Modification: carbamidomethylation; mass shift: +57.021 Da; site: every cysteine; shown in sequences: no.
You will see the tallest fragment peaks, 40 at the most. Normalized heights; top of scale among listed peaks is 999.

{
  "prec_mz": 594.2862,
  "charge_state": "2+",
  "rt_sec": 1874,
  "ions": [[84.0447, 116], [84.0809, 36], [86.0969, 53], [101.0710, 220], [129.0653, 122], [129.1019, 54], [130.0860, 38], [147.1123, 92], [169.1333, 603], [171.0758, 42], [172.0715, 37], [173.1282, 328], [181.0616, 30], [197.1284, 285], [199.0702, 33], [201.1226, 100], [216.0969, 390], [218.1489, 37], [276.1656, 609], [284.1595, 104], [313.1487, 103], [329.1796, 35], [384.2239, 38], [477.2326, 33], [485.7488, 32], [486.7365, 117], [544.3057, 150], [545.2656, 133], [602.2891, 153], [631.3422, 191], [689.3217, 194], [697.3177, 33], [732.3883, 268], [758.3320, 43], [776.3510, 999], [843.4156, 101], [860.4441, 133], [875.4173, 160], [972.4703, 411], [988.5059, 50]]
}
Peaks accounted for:
276.1656,y2
545.2656,y5
602.2891,y6
689.3217,y7
776.3510,y8
875.4173,y9
972.4703,y10
486.7365,y10++
216.0969,b2
313.1487,b3
758.3320,y8-H2O
199.0702,b2-NH3
169.1333,internal PV-CO
197.1284,internal PV
284.1595,internal PVS
Sequence: TNPVSSGPGDTR
Confidence: 99%
Next best: n/a
Formula: C47H78N16O20
Calculated mass: 1186.5578 Da
Precursor mass error: +0.0 ppm
Backbone bonds with an ion: 7 of 11
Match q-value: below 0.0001
Organism: Macaca mulatta
Observed mass: 1186.558 Da
Residues whose order the peaks leave open: T1-N2, P8-D10, T11-R12
Looks chimeric with: SLQQTSGPATAK, 2+, precursor 594.81. Ions: y1 147.1123, b2 201.1226, y2 218.1489, b3 329.1796, y6 544.3057, y7 631.3422, y8 732.3883, y9 860.4441, y10 988.5059

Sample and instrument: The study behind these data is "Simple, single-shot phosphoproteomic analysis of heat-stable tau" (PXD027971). The study's record names Macaca mulatta and Rattus norvegicus. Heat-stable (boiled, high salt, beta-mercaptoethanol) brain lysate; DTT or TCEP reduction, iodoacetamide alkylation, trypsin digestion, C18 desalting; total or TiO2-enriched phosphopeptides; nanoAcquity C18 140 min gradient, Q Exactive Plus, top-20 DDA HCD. Recorded for this sample: material: dorsolateral prefrontal cortex; time: 19.5 years of age; age group: aged, low tau phosphorylation; extract: heat-stable fraction, total lysate (unenriched). Cleavage enzyme: trypsin.